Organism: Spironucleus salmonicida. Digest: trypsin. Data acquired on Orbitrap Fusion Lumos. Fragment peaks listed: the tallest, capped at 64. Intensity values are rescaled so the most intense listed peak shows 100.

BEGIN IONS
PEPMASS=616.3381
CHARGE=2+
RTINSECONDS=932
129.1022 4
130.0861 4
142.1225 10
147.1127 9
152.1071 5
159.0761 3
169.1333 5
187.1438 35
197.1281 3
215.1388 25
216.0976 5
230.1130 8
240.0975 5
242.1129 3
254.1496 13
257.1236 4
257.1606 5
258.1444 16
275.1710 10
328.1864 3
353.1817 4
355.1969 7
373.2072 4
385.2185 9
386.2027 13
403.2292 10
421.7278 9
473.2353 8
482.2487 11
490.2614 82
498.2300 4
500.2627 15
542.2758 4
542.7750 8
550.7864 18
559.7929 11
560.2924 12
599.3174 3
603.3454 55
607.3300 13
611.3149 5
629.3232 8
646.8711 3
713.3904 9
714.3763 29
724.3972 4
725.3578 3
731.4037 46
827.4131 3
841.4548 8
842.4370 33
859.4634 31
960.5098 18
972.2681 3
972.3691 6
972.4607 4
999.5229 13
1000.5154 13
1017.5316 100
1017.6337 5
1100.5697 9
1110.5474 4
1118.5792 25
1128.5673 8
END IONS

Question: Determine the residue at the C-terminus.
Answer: Lysine, symbol K.

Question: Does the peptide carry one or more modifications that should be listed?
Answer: The answer is no.

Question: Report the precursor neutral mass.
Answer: Neutral mass: 1230.662 Da; formula: (m/z − 1.00728) × 2.

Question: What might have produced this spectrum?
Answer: LTGTQQLSQQK
Reliability: 99%
Could also be: -

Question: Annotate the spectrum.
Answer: 1017.53 -> y9, 490.26 -> y4, 603.35 -> y5, 731.40 -> y6, 187.14 -> a2, 842.44 -> y7-NH3, 859.46 -> y7, 714.38 -> y6-NH3, 215.14 -> b2, 1118.58 -> y10, 550.79 -> y10-H2O++, 960.51 -> y8, 258.14 -> y2-NH3, 500.26 -> y9-H2O++, 999.52 -> y9-H2O, 254.15 -> b3-H2O, 386.20 -> y3-NH3, 607.33 -> precursor-H2O++, 560.29 -> y10++ isotope, 559.79 -> y10++, 403.23 -> y3, 275.17 -> y2, 1100.57 -> y10-H2O, 147.11 -> y1, 385.22 -> y3-H2O, 713.39 -> y6-H2O, 230.11 -> int. TQ, 473.24 -> y4-NH3, 629.32 -> b6, 841.45 -> y7-H2O, 355.20 -> b4-H2O, 257.16 -> y2-H2O, 216.10 -> int. SQ, 611.31 -> b6-H2O, 724.40 -> b7-H2O, 130.09 -> y1-NH3, 373.21 -> b4, 129.10 -> y1-H2O, 257.12 -> int. QQ, 159.08 -> int. TG, 197.13 -> b2-H2O

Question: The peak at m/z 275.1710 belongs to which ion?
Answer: m/z 275.1710 is labelled y2, which refers to the last 2 residues (QK), charge 1+.

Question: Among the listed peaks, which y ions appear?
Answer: y1, y2, y3, y4, y5, y6, y7, y8, y9 and y10.

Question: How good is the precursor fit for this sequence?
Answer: Theoretical m/z 616.3357; mass error +3.9 ppm.

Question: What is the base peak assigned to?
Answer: m/z 1017.5316 is due to y9, that is, the last 9 residues (GTQQLSQQK), charge 1+.